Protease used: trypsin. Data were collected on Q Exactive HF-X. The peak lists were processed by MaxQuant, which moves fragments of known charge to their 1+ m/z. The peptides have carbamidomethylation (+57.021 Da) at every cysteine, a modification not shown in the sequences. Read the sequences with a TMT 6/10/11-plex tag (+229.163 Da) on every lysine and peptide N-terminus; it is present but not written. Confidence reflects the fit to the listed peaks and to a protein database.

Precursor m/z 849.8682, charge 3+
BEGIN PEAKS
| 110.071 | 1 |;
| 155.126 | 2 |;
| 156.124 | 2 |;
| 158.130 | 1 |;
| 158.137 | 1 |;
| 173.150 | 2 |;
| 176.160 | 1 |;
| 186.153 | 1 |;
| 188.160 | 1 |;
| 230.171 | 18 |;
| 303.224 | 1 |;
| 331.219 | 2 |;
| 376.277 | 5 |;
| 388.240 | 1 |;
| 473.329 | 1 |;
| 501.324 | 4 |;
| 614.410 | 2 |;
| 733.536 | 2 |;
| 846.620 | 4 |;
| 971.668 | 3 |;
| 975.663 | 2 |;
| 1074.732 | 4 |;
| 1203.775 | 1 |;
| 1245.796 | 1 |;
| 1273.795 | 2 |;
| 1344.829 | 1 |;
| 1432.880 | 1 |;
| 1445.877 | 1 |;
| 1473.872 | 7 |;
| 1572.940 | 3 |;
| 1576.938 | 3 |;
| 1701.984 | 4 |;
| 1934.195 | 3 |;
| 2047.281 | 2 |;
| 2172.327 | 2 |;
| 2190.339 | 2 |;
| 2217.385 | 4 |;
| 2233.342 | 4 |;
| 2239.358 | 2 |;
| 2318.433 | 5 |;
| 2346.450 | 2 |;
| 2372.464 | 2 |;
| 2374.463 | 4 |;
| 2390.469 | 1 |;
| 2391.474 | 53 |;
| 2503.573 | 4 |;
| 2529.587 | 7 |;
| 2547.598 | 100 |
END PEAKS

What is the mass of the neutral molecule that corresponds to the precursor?
M = (m/z − 1.00728) × 3 = 2546.583 Da.

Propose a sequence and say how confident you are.
TGLIKGSGTAEVELKK
Assignment confidence: 99%

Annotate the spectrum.
2547.598 prec
230.171 whole tag
1473.872 b11
376.277 y1
1701.984 b13
846.620 y3
1074.732 y5
501.324 b3
2217.385 y15
1576.938 y11
971.668 b5
1572.940 b12
1934.195 y12
614.410 b4
331.219 b1
733.536 y2
2172.327 b15
975.663 y4
1273.795 b9
2047.281 y13
1344.829 b10
1445.877 a11
388.240 b2
1203.775 y6
473.329 a3
1432.880 y9
1245.796 a9
303.224 a1

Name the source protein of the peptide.
Pyruvate kinase PKM (PKM, P14618), residues 121 to 136.

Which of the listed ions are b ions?
b1, b2, b3, b4, b5, b9, b10, b11, b12, b13 and b15.

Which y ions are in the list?
y1, y2, y3, y4, y5, y6, y9, y11, y12, y13 and y15.